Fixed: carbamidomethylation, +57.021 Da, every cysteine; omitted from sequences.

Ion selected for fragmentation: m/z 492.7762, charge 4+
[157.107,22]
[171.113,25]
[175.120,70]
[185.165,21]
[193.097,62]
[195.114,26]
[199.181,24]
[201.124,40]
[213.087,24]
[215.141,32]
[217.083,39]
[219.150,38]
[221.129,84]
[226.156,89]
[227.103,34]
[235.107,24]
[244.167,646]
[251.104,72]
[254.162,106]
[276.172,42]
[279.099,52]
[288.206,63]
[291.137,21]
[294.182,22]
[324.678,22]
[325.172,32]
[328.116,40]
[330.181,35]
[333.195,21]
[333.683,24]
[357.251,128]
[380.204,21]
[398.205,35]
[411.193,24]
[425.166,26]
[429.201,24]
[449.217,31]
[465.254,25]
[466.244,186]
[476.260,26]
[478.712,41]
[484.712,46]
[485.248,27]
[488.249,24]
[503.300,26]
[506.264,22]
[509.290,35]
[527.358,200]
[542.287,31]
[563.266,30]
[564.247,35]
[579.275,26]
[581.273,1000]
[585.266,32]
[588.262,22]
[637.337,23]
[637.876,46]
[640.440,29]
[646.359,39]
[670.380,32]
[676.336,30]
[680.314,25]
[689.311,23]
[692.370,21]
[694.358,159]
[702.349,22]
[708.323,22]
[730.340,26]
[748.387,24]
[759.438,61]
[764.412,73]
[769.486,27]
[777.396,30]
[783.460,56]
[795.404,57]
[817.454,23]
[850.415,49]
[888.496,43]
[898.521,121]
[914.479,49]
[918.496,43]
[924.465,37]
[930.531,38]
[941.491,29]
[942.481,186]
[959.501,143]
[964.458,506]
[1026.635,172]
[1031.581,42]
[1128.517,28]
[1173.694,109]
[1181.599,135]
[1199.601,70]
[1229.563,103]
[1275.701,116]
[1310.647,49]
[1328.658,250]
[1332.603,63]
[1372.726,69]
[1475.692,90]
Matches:
* RPPDDLTFKEELGLIPK (99%)
Mods: none
Calculated mass: 1967.0728 Da
Precursor mass error: +1.5 ppm
Protein match: glutathione transferase (g.26285, A0A1B6FV10)
Position in protein: 123-139
Measured neutral mass: 1967.076 Da
Order taken from the database: R1-P2, P3-D4, G13-L14, P16-K17
Marked peaks:
y(2): 244.167
y(3): 357.251
y(5): 527.358
y(6): 640.440
y(7): 769.486
y(8): 898.521
y(9): 1026.635
y(10): 1173.694
y(11)²⁺: 637.876
b(2): 254.162
b(4): 466.244
b(5): 581.273
b(5)²⁺: 291.137
b(6): 694.358
b(7): 795.404
b(7)²⁺: 398.205
b(8): 942.481
b(10): 1199.601
b(11): 1328.658
y(2)-H2O: 226.156
b(4)-NH3: 449.217
b(5)-H2O: 563.266
b(5)-NH3: 564.247
b(6)-H2O: 676.336
b(7)-H2O: 777.396
b(8)-H2O: 924.465
b(10)-H2O: 1181.599
b(11)-H2O: 1310.647
a(8): 914.479
internal LG: 171.113
internal PP: 195.114
internal PD: 213.087
internal LT: 215.141
internal FK: 276.172
internal PDD: 328.116
internal PPDD: 425.166
internal EELG: 429.201
internal TFKE: 506.264

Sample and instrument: Sample conditions: organism: Cuerna striata; material: spermatostyles (pooled from several males); extract: SDS-PAGE gel slice, in-gel tryptic digest; fraction: gel slice 3. The proteins were cleaved with trypsin. MS used: Orbitrap Fusion Lumos.